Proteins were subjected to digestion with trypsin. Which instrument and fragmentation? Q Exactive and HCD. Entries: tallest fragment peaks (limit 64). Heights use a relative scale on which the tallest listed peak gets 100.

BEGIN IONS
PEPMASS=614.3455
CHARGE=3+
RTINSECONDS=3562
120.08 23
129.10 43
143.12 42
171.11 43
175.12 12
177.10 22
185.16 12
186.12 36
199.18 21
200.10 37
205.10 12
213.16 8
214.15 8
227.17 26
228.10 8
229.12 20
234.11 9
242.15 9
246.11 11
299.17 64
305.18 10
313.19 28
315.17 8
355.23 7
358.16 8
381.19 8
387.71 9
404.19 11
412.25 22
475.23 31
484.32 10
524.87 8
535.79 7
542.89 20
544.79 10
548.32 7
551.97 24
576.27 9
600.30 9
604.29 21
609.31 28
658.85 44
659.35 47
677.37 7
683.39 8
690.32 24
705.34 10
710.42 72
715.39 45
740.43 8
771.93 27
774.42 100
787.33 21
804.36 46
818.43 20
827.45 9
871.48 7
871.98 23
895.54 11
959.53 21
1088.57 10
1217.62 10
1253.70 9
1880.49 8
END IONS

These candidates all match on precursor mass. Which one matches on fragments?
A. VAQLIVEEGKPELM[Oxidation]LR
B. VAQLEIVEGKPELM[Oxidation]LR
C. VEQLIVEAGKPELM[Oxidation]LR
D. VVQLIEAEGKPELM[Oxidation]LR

Option A, VAQLIVEEGKPELM[Oxidation]LR. Matched fragment ions of the b and y series: 17 for A, 14 for B, 8 for C and 9 for D.

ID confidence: very strong, 99%
Peak annotations:
  175.12 y1
  548.32 y4
  677.37 y5
  774.42 y6
  387.71 y6²⁺
  959.53 y8
  1088.57 y9
  544.79 y9²⁺
  1217.62 y10
  609.31 y10²⁺
  658.85 y11²⁺
  715.39 y12²⁺
  771.93 y13²⁺
  871.48 y15²⁺
  171.11 b2
  299.17 b3
  412.25 b4
  484.32 y4-CH4SO
  659.35 y5-H2O
  710.42 y6-CH4SO
  895.54 y8-CH4SO
  535.79 y9-H2O²⁺
  600.30 y10-H2O²⁺
  683.39 y12-CH4SO²⁺
  827.45 y14-NH3²⁺
  143.12 a2
  185.16 int(IV-CO)
  186.12 int(GK)
  199.18 int(LI-CO)
  200.10 int(AQ)
  213.16 int(IV)
  214.15 int(QL-CO)
  227.17 int(LI)
  229.12 int(VE)
  242.15 int(QL)
  313.19 int(AQL)
  315.17 int(EGK)
  355.23 int(QLI)
  358.16 int(VEE)